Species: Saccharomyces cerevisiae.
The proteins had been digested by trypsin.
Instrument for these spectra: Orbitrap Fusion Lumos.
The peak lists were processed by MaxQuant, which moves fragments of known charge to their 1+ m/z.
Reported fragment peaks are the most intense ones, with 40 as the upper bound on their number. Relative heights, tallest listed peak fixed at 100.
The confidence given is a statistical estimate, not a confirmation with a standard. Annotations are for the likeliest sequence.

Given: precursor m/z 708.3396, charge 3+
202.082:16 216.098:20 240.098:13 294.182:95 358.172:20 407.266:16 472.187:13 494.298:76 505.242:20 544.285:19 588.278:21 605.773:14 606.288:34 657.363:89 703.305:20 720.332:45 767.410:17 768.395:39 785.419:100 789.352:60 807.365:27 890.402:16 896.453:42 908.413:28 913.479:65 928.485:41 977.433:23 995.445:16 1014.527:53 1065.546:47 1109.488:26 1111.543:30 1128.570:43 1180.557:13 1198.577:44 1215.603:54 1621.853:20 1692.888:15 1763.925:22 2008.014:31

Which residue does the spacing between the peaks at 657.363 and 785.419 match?
They sit 128.056 apart, and that matches glutamine (Q) (residue mass 128.059).

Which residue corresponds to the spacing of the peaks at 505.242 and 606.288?
The spacing comes out at 101.046. That corresponds to threonine (T), residue mass 101.048.

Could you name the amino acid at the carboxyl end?
K (lysine).

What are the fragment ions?
294.182 -> y_2, 407.266 -> y_3, 494.298 -> y_4, 657.363 -> y_5, 785.419 -> y_6, 913.479 -> y_7, 1014.527 -> y_8, 1128.570 -> y_9, 1215.603 -> y_10, 358.172 -> b_3, 505.242 -> b_4, 606.288 -> b_5, 720.332 -> b_6, 807.365 -> b_7, 908.413 -> b_8, 995.445 -> b_9, 1109.488 -> b_10, 605.773 -> b_11++, 767.410 -> y_6-H2O, 768.395 -> y_6-NH3, 896.453 -> y_7-NH3, 1111.543 -> y_9-NH3, 1198.577 -> y_10-NH3, 588.278 -> b_5-H2O, 703.305 -> b_6-NH3, 789.352 -> b_7-H2O, 890.402 -> b_8-H2O, 977.433 -> b_9-H2O, 202.082 -> internal-NS, 216.098 -> internal-TN

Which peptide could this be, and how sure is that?
KNDFTNSTSNTQQYSIFK, 99%

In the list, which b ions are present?
b3, b4, b5, b6, b7, b8, b9, b10 and b11.

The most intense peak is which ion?
Peak m/z 785.419 -> y_6: the last 6 residues (QYSIFK), charge 1+.

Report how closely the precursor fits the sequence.
We calculate m/z 708.3395, so the error is +0.1 ppm.

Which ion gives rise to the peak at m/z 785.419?
The annotation at m/z 785.419 is y_6, which stands for the last 6 residues (QYSIFK), charge 1+.